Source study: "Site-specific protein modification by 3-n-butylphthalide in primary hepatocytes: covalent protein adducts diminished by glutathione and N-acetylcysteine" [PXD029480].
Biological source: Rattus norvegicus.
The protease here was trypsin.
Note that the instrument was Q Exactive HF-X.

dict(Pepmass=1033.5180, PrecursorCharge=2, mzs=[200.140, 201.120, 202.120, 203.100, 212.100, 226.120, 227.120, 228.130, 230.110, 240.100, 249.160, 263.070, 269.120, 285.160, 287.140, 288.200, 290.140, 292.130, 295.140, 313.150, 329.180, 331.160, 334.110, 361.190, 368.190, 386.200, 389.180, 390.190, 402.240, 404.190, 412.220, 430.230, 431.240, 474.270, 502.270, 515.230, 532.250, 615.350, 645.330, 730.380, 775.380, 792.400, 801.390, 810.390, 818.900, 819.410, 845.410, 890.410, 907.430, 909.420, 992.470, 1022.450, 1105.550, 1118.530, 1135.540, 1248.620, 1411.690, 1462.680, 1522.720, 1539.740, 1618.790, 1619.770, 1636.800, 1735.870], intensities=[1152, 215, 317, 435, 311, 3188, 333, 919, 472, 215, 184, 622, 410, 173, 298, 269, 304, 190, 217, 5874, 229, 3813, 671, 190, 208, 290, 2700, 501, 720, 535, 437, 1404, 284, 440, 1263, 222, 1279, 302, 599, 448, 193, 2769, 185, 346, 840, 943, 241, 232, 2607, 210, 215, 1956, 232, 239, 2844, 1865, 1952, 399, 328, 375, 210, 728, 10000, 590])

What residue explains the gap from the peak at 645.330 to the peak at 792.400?
Subtraction gives 147.070, which matches the residue mass of phenylalanine (F) (147.068).

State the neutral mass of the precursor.
Applying (m/z − 1.00728) × 2 yields 2065.021 Da.

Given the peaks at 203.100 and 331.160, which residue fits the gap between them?
Subtraction gives 128.060, which matches the residue mass of glutamine (Q) (128.059).

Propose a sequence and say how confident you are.
TTQVPQYILDDFIQNDR
Conf.: almost certain

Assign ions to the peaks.
203.100 is b_2 | 226.120 is int. PQ | 292.130 is int. QY | 313.150 is b_3-H2O | 329.180 is int. TQV | 331.160 is b_3 | 389.180 is int. PQY | 404.190 is y_3 | 412.220 is b_4-H2O | 430.230 is b_4 | 502.270 is int. PQYI | 515.230 is y_4-NH3 | 532.250 is y_4 | 615.350 is int. PQYIL | 645.330 is y_5 | 730.380 is int. PQYILD | 775.380 is y_6-NH3 | 792.400 is y_6 | 801.390 is b_7-NH3 | 810.390 is y_13-NH3^2+ | 818.900 is y_13^2+ | 890.410 is y_7-NH3 | 907.430 is y_7 | 1022.450 is y_8 | 1118.530 is y_9-NH3 | 1135.540 is y_9 | 1248.620 is y_10 | 1411.690 is y_11 | 1522.720 is y_12-NH3 | 1539.740 is y_12 | 1618.790 is y_13-H2O | 1619.770 is y_13-NH3 | 1636.800 is y_13 | 1735.870 is y_14